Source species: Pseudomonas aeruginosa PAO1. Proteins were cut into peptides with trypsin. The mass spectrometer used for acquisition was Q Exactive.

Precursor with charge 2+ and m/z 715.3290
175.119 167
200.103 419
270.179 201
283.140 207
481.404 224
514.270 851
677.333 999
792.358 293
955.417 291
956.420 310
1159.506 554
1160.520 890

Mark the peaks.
[(175.119, "y1"), (200.103, "b3"), (283.140, "internal-PAN"), (514.270, "y5"), (677.333, "y6"), (792.358, "y7"), (955.417, "y8"), (956.420, "y8 isotope"), (1159.506, "y10")]

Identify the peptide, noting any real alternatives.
{"AAGAGFYDYPANGR": 0.99}

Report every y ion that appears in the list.
y1, y5, y6, y7, y8 and y10.

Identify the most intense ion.
Ion: y6. m/z: 677.333. Corresponds to the last 6 residues (YPANGR), charge 1+.